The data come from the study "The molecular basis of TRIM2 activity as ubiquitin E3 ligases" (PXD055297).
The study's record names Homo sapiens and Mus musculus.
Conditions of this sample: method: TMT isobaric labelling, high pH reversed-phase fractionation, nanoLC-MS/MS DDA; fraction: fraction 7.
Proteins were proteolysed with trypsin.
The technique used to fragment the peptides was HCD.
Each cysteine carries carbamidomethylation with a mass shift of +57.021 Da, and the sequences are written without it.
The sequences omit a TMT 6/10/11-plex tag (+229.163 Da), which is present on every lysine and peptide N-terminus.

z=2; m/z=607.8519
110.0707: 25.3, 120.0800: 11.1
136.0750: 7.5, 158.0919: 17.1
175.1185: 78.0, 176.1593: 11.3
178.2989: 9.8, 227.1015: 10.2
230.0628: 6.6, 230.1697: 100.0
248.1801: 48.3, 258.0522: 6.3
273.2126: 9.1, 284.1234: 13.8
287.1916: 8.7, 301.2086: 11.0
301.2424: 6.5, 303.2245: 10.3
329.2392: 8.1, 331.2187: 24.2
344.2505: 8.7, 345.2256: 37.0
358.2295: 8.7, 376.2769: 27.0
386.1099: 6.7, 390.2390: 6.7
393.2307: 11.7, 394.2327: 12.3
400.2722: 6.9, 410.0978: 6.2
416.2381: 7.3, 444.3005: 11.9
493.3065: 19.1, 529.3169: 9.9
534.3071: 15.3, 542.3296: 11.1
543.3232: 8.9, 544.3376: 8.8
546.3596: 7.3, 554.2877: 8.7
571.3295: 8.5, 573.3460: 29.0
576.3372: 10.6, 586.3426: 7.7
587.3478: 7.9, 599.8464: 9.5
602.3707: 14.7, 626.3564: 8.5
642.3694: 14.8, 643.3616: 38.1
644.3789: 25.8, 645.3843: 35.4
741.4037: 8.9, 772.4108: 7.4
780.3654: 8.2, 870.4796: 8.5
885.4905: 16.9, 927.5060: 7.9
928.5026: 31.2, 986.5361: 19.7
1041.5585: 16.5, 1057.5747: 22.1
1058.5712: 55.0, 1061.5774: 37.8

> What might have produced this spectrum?
TLEAPEGIR 99%

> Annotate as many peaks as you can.
158.0919: y1-17
175.1185: y1
230.1697: whole tag
284.1234: int PEG
303.2245: a1
331.2187: b1
345.2256: y3
444.3005: b2
554.2877: y5-17
571.3295: y5
573.3460: b3
642.3694: y6
644.3789: b4
870.4796: b6
927.5060: b7

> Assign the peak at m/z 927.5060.
The m/z 927.5060 peak is b7, meaning the first 7 residues (TLEAPEG), charge 1+.

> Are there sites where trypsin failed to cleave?
It has none.

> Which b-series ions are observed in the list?
b1, b2, b3, b4, b6 and b7.

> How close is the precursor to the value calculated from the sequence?
Theory gives m/z 607.8507; the error is then +1.9 ppm.